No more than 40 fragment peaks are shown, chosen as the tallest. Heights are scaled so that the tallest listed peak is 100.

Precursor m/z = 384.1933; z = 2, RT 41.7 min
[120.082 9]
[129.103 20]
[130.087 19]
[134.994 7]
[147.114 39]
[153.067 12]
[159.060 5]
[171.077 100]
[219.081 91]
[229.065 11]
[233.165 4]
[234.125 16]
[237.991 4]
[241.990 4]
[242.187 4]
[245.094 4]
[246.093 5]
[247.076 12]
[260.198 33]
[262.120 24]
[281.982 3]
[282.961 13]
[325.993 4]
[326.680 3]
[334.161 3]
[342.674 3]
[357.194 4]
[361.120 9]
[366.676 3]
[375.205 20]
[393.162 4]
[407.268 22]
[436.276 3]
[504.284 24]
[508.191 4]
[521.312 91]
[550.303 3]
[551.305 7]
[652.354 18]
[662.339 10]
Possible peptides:
- DMNFLK	99%
Modified residues: none
Chemical formula: C34H54N8O10S
Error: +4.8 ppm
Observed mass: 766.372 Da
Stretches of unproven order: none
Peak assignments:
[120.082 9] [imm. F]
[129.103 20] [y(1)-H2O]
[130.087 19] [y(1)-NH3]
[134.994 7] [unassigned]
[147.114 39] [y(1)]
[153.067 12] [unassigned]
[159.060 5] [unassigned]
[171.077 100] [unassigned]
[219.081 91] [a(2)]
[229.065 11] [b(2)-H2O]
[233.165 4] [unassigned]
[234.125 16] [int. NF-CO]
[237.991 4] [unassigned]
[241.990 4] [unassigned]
[242.187 4] [y(2)-H2O]
[245.094 4] [unassigned]
[246.093 5] [int. MN]
[247.076 12] [b(2)]
[260.198 33] [y(2)]
[262.120 24] [int. NF]
[281.982 3] [unassigned]
[282.961 13] [unassigned]
[325.993 4] [unassigned]
[326.680 3] [y(5)^2]
[334.161 3] [unassigned]
[342.674 3] [unassigned]
[357.194 4] [unassigned]
[361.120 9] [b(3)]
[366.676 3] [unassigned]
[375.205 20] [int. NFL]
[393.162 4] [int. MNF]
[407.268 22] [y(3)]
[436.276 3] [unassigned]
[504.284 24] [y(4)-NH3]
[508.191 4] [b(4)]
[521.312 91] [y(4)]
[550.303 3] [unassigned]
[551.305 7] [unassigned]
[652.354 18] [y(5)]
[662.339 10] [unassigned]

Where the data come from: Sample origin: Homo sapiens. Digest: trypsin. For these spectra the fragmentation method was HCD.